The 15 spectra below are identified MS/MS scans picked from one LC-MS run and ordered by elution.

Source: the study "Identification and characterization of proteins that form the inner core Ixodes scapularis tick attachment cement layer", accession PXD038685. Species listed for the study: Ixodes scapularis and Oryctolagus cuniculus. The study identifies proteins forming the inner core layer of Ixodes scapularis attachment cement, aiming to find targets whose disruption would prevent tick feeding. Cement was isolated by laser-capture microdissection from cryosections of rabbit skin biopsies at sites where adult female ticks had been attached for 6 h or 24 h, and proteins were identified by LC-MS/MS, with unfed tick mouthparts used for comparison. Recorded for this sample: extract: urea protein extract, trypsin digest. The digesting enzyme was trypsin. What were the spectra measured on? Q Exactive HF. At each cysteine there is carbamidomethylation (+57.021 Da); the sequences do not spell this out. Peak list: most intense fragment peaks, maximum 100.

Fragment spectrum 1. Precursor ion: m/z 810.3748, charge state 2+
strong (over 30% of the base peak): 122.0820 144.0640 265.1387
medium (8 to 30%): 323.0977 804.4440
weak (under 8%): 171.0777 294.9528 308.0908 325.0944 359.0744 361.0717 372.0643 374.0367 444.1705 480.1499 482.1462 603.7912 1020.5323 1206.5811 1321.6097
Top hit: [Acetyl]-GAQDGESEPEQFRK
Reliability: highly likely, 90%
Monoisotopic mass: 1618.7223 Da
Bonds covered: 4 of 13
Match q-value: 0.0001
Residues whose order the peaks leave open: G1-A2, G5-E8, P9-K14
Labelled peaks: 171.08 -> b2 | 603.79 -> y10++ | 804.44 -> y6 | 1206.58 -> y10 | 1321.61 -> y11

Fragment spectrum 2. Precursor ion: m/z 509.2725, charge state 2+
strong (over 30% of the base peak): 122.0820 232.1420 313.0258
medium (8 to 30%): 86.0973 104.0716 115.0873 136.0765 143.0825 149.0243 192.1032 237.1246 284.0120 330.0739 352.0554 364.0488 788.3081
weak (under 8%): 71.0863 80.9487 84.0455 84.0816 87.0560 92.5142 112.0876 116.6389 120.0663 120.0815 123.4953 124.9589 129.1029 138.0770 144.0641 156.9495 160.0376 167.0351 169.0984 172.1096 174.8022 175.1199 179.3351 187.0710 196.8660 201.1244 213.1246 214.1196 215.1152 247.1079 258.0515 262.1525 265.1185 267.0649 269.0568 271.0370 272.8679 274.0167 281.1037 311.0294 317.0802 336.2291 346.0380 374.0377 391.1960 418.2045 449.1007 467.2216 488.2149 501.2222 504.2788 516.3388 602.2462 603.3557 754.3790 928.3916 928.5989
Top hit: AAASNVLESR
Reliability: highly likely, 90%
Monoisotopic mass: 1016.5251 Da
Bonds covered: 7 of 9
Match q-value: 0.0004
Taxon: Ixodes scapularis
Residues whose order the peaks leave open: S4-N5
Labelled peaks: 84.05 -> E-H2O immonium | 86.10 -> L/I immonium | 87.06 -> N immonium | 112.09 -> R-NH3 immonium | 115.09 -> a2 | 143.08 -> b2 | 175.12 -> y1 | 214.12 -> b3 | 262.15 -> y2 | 391.20 -> y3 | 504.28 -> y4 | 603.36 -> y5

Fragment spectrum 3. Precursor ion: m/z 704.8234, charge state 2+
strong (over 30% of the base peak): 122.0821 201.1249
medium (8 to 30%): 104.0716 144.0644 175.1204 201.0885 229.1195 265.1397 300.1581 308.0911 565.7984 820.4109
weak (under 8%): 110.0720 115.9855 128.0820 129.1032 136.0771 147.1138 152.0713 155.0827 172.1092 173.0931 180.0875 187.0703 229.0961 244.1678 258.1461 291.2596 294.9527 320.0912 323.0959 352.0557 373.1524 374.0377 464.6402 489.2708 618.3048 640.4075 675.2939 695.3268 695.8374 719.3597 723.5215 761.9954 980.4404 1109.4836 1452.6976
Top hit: DLAECTTENVEK
Reliability: almost certain, 99%
Monoisotopic mass: 1407.6188 Da
Bonds covered: 7 of 11
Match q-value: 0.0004
Taxon: Ixodes scapularis
Residues whose order the peaks leave open: D1-L2, T7-E8, N9-E11
Labelled peaks: 129.10 -> y1-H2O | 147.11 -> y1 | 201.12 -> a2 | 229.12 -> b2 | 258.15 -> y2-H2O | 300.16 -> b3 | 489.27 -> y4 | 719.36 -> y6 | 820.41 -> y7 | 980.44 -> y8 | 1109.48 -> y9

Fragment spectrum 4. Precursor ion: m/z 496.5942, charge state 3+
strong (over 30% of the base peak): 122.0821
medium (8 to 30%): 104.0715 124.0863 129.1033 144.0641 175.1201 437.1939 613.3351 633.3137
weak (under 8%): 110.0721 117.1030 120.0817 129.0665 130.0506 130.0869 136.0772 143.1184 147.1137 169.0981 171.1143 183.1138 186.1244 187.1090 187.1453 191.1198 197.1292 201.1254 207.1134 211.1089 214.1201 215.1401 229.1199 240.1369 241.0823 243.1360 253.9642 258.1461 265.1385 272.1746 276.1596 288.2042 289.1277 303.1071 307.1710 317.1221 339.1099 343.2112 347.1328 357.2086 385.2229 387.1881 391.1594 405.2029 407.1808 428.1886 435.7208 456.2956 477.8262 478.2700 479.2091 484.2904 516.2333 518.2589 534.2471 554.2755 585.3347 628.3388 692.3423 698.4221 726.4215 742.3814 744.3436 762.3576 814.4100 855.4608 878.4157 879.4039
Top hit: IRDVEIEVEEEK
Reliability: almost certain, 99%
Monoisotopic mass: 1486.7515 Da
Bonds covered: 9 of 11
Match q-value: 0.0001
Residues whose order the peaks leave open: I1-D3
Labelled peaks: 129.10 -> y1-H2O | 130.09 -> y1-NH3 | 147.11 -> y1 | 258.15 -> y2-H2O | 276.16 -> y2 | 307.17 -> b5++ | 385.22 -> b3 | 387.19 -> y3-H2O | 405.20 -> y3 | 456.30 -> a4 | 484.29 -> b4 | 516.23 -> y4-H2O | 534.25 -> y4 | 613.34 -> b5 | 633.31 -> y5 | 698.42 -> a6 | 726.42 -> b6 | 744.34 -> y6-H2O | 762.36 -> y6 | 855.46 -> b7

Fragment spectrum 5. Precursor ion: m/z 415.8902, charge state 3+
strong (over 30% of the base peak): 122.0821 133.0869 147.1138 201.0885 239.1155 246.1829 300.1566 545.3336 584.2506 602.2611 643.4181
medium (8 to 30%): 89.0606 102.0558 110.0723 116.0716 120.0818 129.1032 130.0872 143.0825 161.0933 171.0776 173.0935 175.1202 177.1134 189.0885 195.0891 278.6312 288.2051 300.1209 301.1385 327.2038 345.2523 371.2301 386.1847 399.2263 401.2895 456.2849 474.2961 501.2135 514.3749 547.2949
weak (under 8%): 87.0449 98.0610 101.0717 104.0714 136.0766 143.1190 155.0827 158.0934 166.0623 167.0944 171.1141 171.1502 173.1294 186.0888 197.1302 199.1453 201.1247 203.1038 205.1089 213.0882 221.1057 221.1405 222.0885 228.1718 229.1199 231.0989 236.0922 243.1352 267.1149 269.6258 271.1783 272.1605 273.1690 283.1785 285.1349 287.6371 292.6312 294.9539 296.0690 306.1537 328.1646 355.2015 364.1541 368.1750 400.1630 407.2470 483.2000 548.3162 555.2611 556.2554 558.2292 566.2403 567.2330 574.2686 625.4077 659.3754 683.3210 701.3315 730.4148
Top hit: THFDTVAEVVK
Reliability: almost certain, 99%
Monoisotopic mass: 1244.6401 Da
Bonds covered: 9 of 10
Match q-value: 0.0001
Taxon: Ixodes scapularis
Residues whose order the peaks leave open: T1-H2
Labelled peaks: 102.06 -> E immonium | 110.07 -> H immonium | 120.08 -> F immonium | 129.10 -> y1-H2O | 130.09 -> y1-NH3 | 147.11 -> y1 | 173.13 -> y3++ | 221.11 -> b2-H2O | 228.17 -> y2-H2O | 239.12 -> b2 | 246.18 -> y2 | 272.16 -> internal TVA | 273.17 -> y5++ | 292.63 -> b5-H2O++ | 300.16 -> internal VAE | 345.25 -> y3 | 364.15 -> internal FDT | 368.18 -> b3-H2O | 386.18 -> b3 | 399.23 -> internal VAEV | 400.16 -> internal HFD | 456.28 -> y4-H2O | 474.30 -> y4 | 483.20 -> b4-H2O | 501.21 -> b4 | 545.33 -> y5 | 574.27 -> a5 | 584.25 -> b5-H2O | 602.26 -> b5 | 683.32 -> b6-H2O | 701.33 -> b6

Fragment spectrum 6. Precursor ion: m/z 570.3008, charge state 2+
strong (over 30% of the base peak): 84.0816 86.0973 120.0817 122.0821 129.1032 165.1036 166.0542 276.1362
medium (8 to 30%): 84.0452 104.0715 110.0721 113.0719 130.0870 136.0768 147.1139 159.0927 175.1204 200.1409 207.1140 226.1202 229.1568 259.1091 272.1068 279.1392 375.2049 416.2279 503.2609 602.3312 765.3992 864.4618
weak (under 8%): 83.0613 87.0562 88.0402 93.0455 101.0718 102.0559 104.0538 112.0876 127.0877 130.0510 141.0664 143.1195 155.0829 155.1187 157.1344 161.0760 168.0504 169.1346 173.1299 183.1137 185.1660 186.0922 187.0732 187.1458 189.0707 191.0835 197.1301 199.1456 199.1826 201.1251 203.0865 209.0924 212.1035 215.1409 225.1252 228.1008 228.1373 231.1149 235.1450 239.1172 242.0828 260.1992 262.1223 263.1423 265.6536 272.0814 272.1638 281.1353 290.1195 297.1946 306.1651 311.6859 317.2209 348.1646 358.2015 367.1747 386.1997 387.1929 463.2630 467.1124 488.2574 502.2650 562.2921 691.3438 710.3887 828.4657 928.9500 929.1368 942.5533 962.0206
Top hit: FQVYVSGPSR
Reliability: almost certain, 99%
Monoisotopic mass: 1138.5771 Da
Bonds covered: 6 of 9
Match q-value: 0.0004
Taxon: Ixodes scapularis
Residues whose order the peaks leave open: F1-Q2, G7-S9
Labelled peaks: 84.05 -> Q-NH3 immonium | 101.07 -> Q immonium | 112.09 -> R-NH3 immonium | 120.08 -> F immonium | 136.08 -> Y immonium | 175.12 -> y1 | 259.11 -> b2-NH3 | 276.14 -> b2 | 375.20 -> b3 | 416.23 -> y4 | 503.26 -> y5 | 602.33 -> y6 | 765.40 -> y7 | 864.46 -> y8

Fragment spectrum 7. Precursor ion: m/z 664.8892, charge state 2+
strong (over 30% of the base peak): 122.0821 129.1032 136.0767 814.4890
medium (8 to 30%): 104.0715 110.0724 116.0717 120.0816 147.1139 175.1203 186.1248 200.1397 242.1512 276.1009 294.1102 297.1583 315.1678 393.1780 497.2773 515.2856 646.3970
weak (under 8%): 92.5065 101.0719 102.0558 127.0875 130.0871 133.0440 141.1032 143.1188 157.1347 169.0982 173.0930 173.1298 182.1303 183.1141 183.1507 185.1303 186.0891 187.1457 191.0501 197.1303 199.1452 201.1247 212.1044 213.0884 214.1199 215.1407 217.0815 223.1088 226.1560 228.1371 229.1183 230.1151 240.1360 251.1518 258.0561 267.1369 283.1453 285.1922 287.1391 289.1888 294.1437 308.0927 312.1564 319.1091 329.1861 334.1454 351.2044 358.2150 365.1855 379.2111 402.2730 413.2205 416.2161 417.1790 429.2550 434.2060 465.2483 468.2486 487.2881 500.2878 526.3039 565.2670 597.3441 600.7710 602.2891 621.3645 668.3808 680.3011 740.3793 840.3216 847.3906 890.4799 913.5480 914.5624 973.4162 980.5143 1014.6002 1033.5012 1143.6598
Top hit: GKETVPAPFIAAK
Reliability: almost certain, 99%
Monoisotopic mass: 1327.7500 Da
Bonds covered: 8 of 12
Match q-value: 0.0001
Residues whose order the peaks leave open: G1-K2, P6-A7, P8-F9
Labelled peaks: 102.06 -> E immonium | 120.08 -> F immonium | 129.10 -> y1-H2O | 130.09 -> y1-NH3 | 147.11 -> y1 | 169.10 -> b2-NH3 | 186.12 -> b2 | 200.14 -> y2-H2O | 201.12 -> y2-NH3 | 289.19 -> y3 | 297.16 -> b3-H2O | 315.17 -> b3 | 358.22 -> internal PFI | 402.27 -> y4 | 413.22 -> internal PAPF | 416.22 -> b4 | 429.26 -> internal APFI | 487.29 -> a5 | 497.28 -> b5-H2O | 500.29 -> internal PFIAA | 515.29 -> b5 | 526.30 -> internal PAPFI | 597.34 -> internal PAPFIA | 646.40 -> y6 | 814.49 -> y8 | 913.55 -> y9 | 1014.60 -> y10

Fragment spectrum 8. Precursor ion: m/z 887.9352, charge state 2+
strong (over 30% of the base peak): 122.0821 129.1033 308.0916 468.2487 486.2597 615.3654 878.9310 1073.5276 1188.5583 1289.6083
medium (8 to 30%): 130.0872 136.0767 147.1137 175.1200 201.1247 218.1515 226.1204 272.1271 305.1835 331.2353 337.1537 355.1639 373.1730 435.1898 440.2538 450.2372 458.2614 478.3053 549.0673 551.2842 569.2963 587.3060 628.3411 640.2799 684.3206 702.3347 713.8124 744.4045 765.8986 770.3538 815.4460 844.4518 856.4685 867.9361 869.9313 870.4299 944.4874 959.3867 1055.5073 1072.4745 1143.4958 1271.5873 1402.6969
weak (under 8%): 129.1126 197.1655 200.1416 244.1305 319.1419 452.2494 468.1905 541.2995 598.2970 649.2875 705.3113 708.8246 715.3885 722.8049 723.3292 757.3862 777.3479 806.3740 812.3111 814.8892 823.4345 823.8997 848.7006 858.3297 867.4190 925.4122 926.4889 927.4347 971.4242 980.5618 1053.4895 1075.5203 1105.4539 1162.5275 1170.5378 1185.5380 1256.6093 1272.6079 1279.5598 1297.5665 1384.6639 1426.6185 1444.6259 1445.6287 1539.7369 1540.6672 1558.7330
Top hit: EDKLTDEEAEHFLAK
Reliability: almost certain, 99%
Monoisotopic mass: 1773.8421 Da
Bonds covered: 13 of 14
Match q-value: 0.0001
Residues whose order the peaks leave open: E1-D2
Labelled peaks: 129.10 -> y1-H2O | 130.09 -> y1-NH3 | 147.11 -> y1 | 200.14 -> y2-H2O | 201.12 -> y2-NH3 | 218.15 -> y2 | 244.13 -> internal DK | 331.24 -> y3 | 355.16 -> b3-H2O | 373.17 -> b3 | 458.26 -> a4 | 468.25 -> b4-H2O | 478.31 -> y4 | 486.26 -> b4 | 569.30 -> b5-H2O | 587.31 -> b5 | 615.37 -> y5 | 640.28 -> b11-H2O++ | 649.29 -> b11++ | 684.32 -> b6-H2O | 702.33 -> b6 | 713.81 -> b12-H2O++ | 744.40 -> y6 | 757.39 -> y13-NH3++ | 765.90 -> y13++ | 770.35 -> b13-H2O++ | 806.37 -> b14-NH3++ | 814.89 -> b14++ | 815.45 -> y7 | 878.93 -> parent-H2O++ | 926.49 -> y8-H2O | 944.49 -> y8 | 1073.53 -> y9 | 1170.54 -> y10-H2O | 1188.56 -> y10 | 1271.59 -> y11-H2O | 1279.56 -> b11-H2O | 1289.61 -> y11 | 1297.57 -> b11 | 1402.70 -> y12 | 1426.62 -> b12-H2O | 1444.63 -> b12 | 1445.63 -> b12 M+1

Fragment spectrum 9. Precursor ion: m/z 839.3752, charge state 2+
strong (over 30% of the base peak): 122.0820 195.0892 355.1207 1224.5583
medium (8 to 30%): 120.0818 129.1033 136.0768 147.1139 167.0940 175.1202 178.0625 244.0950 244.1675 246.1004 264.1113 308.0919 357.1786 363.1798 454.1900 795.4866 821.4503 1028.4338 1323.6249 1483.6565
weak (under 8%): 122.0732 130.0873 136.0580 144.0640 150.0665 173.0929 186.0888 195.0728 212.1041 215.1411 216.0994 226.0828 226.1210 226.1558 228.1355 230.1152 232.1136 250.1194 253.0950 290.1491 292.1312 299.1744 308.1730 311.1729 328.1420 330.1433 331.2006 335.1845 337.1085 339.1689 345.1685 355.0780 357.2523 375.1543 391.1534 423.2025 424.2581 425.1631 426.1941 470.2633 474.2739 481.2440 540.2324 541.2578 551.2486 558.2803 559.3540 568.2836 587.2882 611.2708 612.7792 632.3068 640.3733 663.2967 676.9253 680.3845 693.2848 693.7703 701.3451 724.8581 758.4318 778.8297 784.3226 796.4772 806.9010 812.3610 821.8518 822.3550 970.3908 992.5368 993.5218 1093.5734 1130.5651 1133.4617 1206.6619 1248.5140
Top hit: GHCVPVSECGCLFR
Reliability: almost certain, 99%
Monoisotopic mass: 1676.7222 Da
Bonds covered: 7 of 13
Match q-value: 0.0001
Taxon: Ixodes scapularis
Residues whose order the peaks leave open: G1-H2, S7-E8, C9-F13
Labelled peaks: 120.08 -> F immonium | 167.09 -> a2 | 175.12 -> y1 | 195.09 -> b2 | 337.11 -> b3-H2O | 355.12 -> b3 | 426.19 -> a4 | 454.19 -> b4 | 551.25 -> b5 | 612.78 -> y10++ | 632.31 -> b6-H2O | 812.36 -> y6 | 1028.43 -> y8 | 1224.56 -> y10 | 1323.62 -> y11 | 1483.66 -> y12
Likely interfering peptide: ENIILTSQHPDALPK/2 at m/z 838.46, with 147.11 -> y1 | 244.10 -> b2 | 244.17 -> y2 | 357.18 -> b3 | 357.25 -> y3 | 470.26 -> b4 | 640.37 -> y6 | 1093.57 -> y10 | 1206.66 -> y11

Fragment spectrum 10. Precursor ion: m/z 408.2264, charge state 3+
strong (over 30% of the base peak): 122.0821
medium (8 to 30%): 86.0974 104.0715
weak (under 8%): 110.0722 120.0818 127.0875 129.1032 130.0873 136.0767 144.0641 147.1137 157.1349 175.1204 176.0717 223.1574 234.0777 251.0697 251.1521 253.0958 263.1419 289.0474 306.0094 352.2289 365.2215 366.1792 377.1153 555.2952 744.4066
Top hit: IDHLHLEFAK
Reliability: almost certain, 99%
Monoisotopic mass: 1221.6506 Da
Bonds covered: 5 of 9
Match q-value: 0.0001
Taxon: Ixodes scapularis
Residues whose order the peaks leave open: D2-H3, H5-E7, F8-A9
Labelled peaks: 86.10 -> L/I immonium | 110.07 -> H immonium | 120.08 -> F immonium | 129.10 -> y1-H2O | 130.09 -> y1-NH3 | 147.11 -> y1 | 365.22 -> y3 | 366.18 -> b3 | 555.30 -> y9++ | 744.41 -> y6

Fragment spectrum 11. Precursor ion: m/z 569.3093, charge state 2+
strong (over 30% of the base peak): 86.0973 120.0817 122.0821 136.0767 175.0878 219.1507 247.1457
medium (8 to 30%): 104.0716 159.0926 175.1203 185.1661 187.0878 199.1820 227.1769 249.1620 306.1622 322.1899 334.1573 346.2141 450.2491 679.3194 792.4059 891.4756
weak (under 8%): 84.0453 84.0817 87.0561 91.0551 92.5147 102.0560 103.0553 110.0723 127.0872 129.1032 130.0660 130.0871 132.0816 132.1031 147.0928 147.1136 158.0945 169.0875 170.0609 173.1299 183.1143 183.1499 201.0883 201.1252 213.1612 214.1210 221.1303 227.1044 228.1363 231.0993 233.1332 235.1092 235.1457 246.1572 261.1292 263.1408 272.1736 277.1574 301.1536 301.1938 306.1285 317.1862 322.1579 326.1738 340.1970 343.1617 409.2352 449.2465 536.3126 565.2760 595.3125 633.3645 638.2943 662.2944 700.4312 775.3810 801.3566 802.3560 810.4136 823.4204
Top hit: VFVLNDGFAR
Reliability: almost certain, 99%
Monoisotopic mass: 1136.5978 Da
Bonds covered: 7 of 9
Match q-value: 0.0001
Taxon: Ixodes scapularis
Residues whose order the peaks leave open: V1-F2, G7-F8
Labelled peaks: 86.10 -> L/I immonium | 87.06 -> N immonium | 120.08 -> F immonium | 158.09 -> y1-NH3 | 175.12 -> y1 | 185.17 -> internal VL-CO | 213.16 -> internal VL | 219.15 -> a2 | 228.14 -> internal LN | 246.16 -> y2 | 247.15 -> b2 | 343.16 -> internal LND | 346.21 -> b3 | 450.25 -> y4 | 565.28 -> y5 | 662.29 -> y6-NH3 | 679.32 -> y6 | 775.38 -> y7-NH3 | 792.41 -> y7 | 891.48 -> y8

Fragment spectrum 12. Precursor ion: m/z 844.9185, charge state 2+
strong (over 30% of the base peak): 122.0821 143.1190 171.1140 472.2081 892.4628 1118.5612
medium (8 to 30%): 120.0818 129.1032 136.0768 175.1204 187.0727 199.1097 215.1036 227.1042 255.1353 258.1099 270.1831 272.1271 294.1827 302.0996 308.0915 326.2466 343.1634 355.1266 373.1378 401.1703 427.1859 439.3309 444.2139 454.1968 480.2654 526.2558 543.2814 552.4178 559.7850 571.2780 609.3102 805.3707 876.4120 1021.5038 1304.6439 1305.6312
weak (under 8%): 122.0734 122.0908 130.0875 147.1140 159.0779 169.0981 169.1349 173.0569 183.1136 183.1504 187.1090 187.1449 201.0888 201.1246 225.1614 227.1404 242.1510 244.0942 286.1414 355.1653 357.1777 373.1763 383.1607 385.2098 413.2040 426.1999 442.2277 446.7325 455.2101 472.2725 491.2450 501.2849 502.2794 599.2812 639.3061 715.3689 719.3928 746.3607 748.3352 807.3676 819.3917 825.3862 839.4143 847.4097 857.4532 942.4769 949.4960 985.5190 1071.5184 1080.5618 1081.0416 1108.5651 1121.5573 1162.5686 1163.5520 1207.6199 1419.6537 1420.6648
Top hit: AVVDGEPEPSVEWFK
Reliability: almost certain, 99%
Monoisotopic mass: 1687.8094 Da
Bonds covered: 11 of 14
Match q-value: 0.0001
Residues whose order the peaks leave open: A1-V2, P9-V11
Labelled peaks: 120.08 -> F immonium | 129.10 -> y1-H2O | 130.09 -> y1-NH3 | 143.12 -> a2 | 147.11 -> y1 | 171.11 -> b2 | 270.18 -> b3 | 272.13 -> internal VDG | 294.18 -> y2 | 302.10 -> internal DGE | 385.21 -> b4 | 401.17 -> internal VDGE | 413.20 -> internal EPSV | 442.23 -> b5 | 446.73 -> y7++ | 480.27 -> y3 | 543.28 -> a6 | 559.79 -> y9++ | 571.28 -> b6 | 609.31 -> y4 | 639.31 -> internal PEPSVE | 746.36 -> internal PSVEWF | 876.41 -> b9-H2O | 892.46 -> y7 | 1021.50 -> y8 | 1118.56 -> y9 | 1304.64 -> y11 | 1419.65 -> y12 | 1420.66 -> y12 M+1

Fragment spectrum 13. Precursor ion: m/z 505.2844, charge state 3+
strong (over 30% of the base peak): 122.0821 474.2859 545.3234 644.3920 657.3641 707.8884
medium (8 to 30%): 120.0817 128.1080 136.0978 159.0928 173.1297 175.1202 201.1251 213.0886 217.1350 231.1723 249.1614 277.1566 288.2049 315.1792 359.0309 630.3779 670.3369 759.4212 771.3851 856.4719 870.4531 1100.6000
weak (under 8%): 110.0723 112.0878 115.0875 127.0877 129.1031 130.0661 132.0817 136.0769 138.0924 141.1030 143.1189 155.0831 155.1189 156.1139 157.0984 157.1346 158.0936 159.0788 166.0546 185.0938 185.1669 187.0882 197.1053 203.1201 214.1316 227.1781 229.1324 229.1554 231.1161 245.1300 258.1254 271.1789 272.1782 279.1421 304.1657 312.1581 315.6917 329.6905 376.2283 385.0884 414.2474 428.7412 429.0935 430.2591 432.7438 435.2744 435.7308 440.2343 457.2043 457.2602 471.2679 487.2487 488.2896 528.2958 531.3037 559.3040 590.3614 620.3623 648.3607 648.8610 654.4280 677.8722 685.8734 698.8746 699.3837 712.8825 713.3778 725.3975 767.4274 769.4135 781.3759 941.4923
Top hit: VTGRPFPDVAWLR
Reliability: almost certain, 99%
Monoisotopic mass: 1512.8201 Da
Bonds covered: 10 of 12
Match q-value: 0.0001
Taxon: Ixodes scapularis
Residues whose order the peaks leave open: G3-R4, P5-F6
Labelled peaks: 112.09 -> R-NH3 immonium | 120.08 -> F immonium | 158.09 -> y1-NH3 | 159.08 -> internal TG | 159.09 -> W immonium | 173.13 -> a2 | 175.12 -> y1 | 185.09 -> internal PD-CO | 201.13 -> b2 | 213.09 -> internal PD | 214.13 -> internal GR | 217.14 -> internal PF-CO | 229.13 -> y3-NH3++ | 245.13 -> internal PF | 258.13 -> internal AW | 271.18 -> y2-NH3 | 288.20 -> y2 | 312.16 -> internal PDV | 315.18 -> internal TGR | 329.69 -> b6++ | 414.25 -> b4 | 428.74 -> y7++ | 435.73 -> b8++ | 457.26 -> y3-NH3 | 474.29 -> y3 | 528.30 -> y4-NH3 | 545.32 -> y4 | 644.39 -> y5 | 648.36 -> y11-H2O++ | 657.36 -> y11++ | 707.89 -> y12++ | 759.42 -> y6 | 856.47 -> y7 | 870.45 -> b8 | 1100.60 -> y9

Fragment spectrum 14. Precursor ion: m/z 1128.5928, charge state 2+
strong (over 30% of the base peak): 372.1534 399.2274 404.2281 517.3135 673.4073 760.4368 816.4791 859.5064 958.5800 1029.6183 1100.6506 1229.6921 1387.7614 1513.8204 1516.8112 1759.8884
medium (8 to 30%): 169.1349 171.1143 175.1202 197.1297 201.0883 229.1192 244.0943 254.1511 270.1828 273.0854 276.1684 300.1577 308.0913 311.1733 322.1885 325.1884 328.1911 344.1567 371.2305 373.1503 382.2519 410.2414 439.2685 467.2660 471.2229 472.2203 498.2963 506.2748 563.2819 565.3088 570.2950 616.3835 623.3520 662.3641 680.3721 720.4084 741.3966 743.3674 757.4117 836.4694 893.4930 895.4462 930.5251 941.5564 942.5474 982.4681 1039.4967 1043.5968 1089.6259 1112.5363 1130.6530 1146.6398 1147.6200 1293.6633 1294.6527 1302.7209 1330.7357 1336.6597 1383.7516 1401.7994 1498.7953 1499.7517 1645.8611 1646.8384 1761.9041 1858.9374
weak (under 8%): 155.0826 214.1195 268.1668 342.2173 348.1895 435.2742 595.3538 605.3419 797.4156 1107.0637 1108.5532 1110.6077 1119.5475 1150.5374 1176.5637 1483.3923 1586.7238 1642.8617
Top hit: AEVVTNEPGTQSLNPANVIFR
Reliability: almost certain, 99%
Monoisotopic mass: 2255.1546 Da
Bonds covered: 13 of 20
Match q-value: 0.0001
Taxon: Ixodes scapularis
Residues whose order the peaks leave open: A1-E2, T5-N6, P8-G9, T10-Q11, P15-V18
Labelled peaks: 175.12 -> y1 | 201.09 -> b2 | 300.16 -> b3 | 322.19 -> y2 | 371.23 -> a4 | 399.23 -> b4 | 435.27 -> y3 | 517.31 -> y4-NH3 | 680.37 -> y12++ | 743.37 -> b7 | 757.41 -> y14++ | 816.48 -> y7 | 930.53 -> y8 | 1043.60 -> y9 | 1130.65 -> y10 | 1513.82 -> y14 | 1642.86 -> y15
Likely interfering peptide: AVVEVNEEGTEAAVVSGVIGATR/2 at m/z 1129.10, with 171.11 -> b2 | 270.18 -> b3 | 276.17 -> y2 | 404.23 -> y4 | 498.30 -> b5 | 616.38 -> y6 | 673.41 -> y7 | 760.44 -> y8 | 859.51 -> y9 | 958.58 -> y10 | 1029.62 -> y11 | 1100.65 -> y12 | 1229.69 -> y13 | 1330.74 -> y14 | 1387.76 -> y15 | 1516.81 -> y16 | 1759.89 -> y18

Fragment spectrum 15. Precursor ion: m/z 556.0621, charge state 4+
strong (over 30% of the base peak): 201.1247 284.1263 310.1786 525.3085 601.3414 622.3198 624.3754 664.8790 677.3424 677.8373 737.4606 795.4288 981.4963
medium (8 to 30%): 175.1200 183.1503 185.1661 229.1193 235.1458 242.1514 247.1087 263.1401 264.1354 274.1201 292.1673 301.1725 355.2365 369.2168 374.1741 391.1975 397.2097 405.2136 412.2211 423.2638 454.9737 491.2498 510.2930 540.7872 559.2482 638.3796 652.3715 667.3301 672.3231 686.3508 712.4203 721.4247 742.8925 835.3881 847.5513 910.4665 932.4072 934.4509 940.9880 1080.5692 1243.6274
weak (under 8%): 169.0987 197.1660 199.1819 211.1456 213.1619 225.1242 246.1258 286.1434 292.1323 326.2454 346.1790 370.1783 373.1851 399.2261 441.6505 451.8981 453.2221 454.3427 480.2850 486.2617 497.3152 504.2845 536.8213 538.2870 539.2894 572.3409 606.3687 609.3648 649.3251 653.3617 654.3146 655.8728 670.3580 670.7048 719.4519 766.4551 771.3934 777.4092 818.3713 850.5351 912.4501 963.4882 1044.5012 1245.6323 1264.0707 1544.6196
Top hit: LVKPADIIQYVADKEDIYK
Reliability: almost certain, 99%
Monoisotopic mass: 2220.2042 Da
Bonds covered: 14 of 18
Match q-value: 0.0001
Residues whose order the peaks leave open: L1-V2, P4-D6, Y18-K19
Labelled peaks: 169.10 -> internal PA | 185.17 -> a2 | 201.12 -> internal DI-CO | 211.15 -> b4-NH3++ | 213.16 -> b2 | 229.12 -> internal DI | 235.15 -> internal YV-CO | 242.15 -> internal IQ | 263.14 -> internal YV | 264.14 -> internal QY-CO | 284.13 -> internal PAD | 286.14 -> internal VAD | 292.13 -> internal QY | 292.17 -> y2-H2O | 310.18 -> y2 | 355.24 -> internal IIQ | 391.20 -> internal QYV | 397.21 -> internal PADI | 405.21 -> internal IQY | 412.22 -> internal KPAD | 423.26 -> y3 | 486.26 -> internal KEDI | 491.25 -> y8++ | 504.28 -> internal IQYV | 510.29 -> internal PADII | 538.29 -> y4 | 540.79 -> y9++ | 606.37 -> b6-H2O | 622.32 -> y10++ | 624.38 -> b6 | 649.33 -> y5-H2O | 667.33 -> y5 | 670.36 -> y17+++ | 677.34 -> y11-H2O++ | 677.84 -> y11-NH3++ | 686.35 -> y11++ | 719.45 -> b7-H2O | 737.46 -> b7 | 742.89 -> y12++ | 777.41 -> y6-H2O | 795.43 -> y6 | 850.54 -> b8 | 910.47 -> y7 | 940.99 -> y16++ | 963.49 -> y8-H2O | 981.50 -> y8 | 1080.57 -> y9 | 1243.63 -> y10